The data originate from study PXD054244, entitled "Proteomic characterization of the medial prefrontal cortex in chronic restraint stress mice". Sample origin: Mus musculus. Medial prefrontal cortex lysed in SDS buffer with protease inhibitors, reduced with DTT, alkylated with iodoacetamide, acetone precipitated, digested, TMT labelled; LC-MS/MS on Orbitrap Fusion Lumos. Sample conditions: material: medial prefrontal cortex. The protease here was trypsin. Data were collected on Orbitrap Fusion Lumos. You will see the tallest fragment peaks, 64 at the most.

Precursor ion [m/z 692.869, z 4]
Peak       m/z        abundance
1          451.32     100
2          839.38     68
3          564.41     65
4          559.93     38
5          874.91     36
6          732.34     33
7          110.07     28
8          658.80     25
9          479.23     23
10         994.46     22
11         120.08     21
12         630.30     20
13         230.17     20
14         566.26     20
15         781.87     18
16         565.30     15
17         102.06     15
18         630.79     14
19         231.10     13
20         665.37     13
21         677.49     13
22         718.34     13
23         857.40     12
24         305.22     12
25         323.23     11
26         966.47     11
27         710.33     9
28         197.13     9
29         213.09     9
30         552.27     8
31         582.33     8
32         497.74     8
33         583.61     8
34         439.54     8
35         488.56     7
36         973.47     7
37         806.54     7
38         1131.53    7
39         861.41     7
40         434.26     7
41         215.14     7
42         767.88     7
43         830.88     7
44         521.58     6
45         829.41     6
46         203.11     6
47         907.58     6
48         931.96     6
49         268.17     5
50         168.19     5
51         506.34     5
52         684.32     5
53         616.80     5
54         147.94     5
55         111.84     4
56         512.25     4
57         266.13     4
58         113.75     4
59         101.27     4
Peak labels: y1 451.32 | y2 564.41 | y3 677.49 | y4 806.54 | y5 907.58 | b3 710.33 | b4 857.40 | b5 994.46 | b5²⁺ 497.74 | b6 1131.53 | b6²⁺ 566.26 | b7²⁺ 630.30 | b8²⁺ 658.80 | b8³⁺ 439.54 | b9²⁺ 732.34 | b9³⁺ 488.56 | b10²⁺ 781.87 | b10³⁺ 521.58 | b11²⁺ 839.38 | b11³⁺ 559.93 | b12²⁺ 874.91 | b12³⁺ 583.61 | b11-NH3²⁺ 830.88 | b14-NH3²⁺ 973.47 | a4 829.41 | a5 966.47 | internal IT-H2O 197.13 | internal TE-CO 203.11 | internal TE-H2O 213.09 | internal IT 215.14 | internal TE 231.10 | internal HQ 266.13 | Imm-E 102.06 | Imm-H 110.07 | Imm-F 120.08 | intact tag 305.22
Best match: (+304.21)-MC(+57.02)NFHHQGFVDAITELLK(+304.21)
Estimated probability: 0.99
Calculated mass: 2767.4435 Da
Intensity explained: 78%
Bond coverage: 15 of 17
Protein: Exocyst complex component 6 (Exoc6, Q8R313)
Position in protein: 65-82
Organism: Mus musculus
Order taken from the database: M1-N3